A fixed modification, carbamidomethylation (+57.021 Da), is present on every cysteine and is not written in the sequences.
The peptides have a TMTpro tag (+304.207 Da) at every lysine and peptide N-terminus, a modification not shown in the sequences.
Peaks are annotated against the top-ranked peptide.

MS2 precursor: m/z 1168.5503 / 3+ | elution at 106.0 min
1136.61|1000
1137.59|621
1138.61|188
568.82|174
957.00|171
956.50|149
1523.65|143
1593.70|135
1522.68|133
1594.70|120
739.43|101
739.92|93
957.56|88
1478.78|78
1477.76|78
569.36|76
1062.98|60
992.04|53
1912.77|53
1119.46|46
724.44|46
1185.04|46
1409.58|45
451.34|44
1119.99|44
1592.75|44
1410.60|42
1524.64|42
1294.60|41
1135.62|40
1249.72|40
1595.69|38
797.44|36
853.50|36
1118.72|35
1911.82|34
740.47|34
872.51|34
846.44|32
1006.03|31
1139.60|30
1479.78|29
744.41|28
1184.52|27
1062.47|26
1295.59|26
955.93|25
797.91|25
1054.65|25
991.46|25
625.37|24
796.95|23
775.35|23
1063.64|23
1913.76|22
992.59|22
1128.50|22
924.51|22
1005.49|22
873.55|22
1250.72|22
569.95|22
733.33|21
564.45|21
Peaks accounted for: 451.34 y(1); 564.45 y(2); 724.44 y(3); 853.50 y(4); 924.51 y(5); 1136.61 y(7); 568.82 y(7)²⁺; 1249.72 y(8); 625.37 y(8)²⁺; 1477.76 y(10); 739.43 y(10)²⁺; 1592.75 y(11); 796.95 y(11)²⁺; 955.93 y(14)²⁺; 991.46 y(15)²⁺; 744.41 b(3); 872.51 b(4); 1294.60 b(7); 1409.58 b(8); 1522.68 b(9); 1593.70 b(10); 1911.82 b(13); 1062.47 b(15)²⁺; 1184.52 b(17)²⁺; 873.55 b(4) iso1; 1137.59 y(7) iso1; 1250.72 y(8) iso1; 1295.59 b(7) iso1; 1410.60 b(8) iso1; 1478.78 y(10) iso1; 1523.65 b(9) iso1; 1594.70 b(10) iso1
Match: EFYQCDFDIAGNFDPMIPDAECLK [99%]
Formula: C144[13C]14H233N31[15N]4O48S3
Cleavages seen: 16 of 23
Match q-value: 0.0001
Source protein: Histidine--tRNA ligase, cytoplasmic (HARS1, P12081)
Location: 170-193
Taxon: Homo sapiens
Precursor neutral mass: 3502.629 Da
Order not shown by the fragments: E1-Y3, C5-F7, G11-F13, P18-D19

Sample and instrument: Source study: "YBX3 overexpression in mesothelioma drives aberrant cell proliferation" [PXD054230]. Organism of origin: Homo sapiens. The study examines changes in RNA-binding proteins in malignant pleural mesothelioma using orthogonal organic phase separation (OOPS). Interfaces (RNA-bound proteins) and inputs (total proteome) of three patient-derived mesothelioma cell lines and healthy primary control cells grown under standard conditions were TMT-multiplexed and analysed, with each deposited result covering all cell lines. Experimental condition: material: cultured cells; mixed conditions: mesothelioma patient-derived cell lines 7T, 8T, 13T and healthy primary control cells. Proteolysis: trypsin. MS/MS on Orbitrap Fusion Lumos, fragmentation by CID. Fragments were measured at unit resolution, so match them within 0.5 m/z.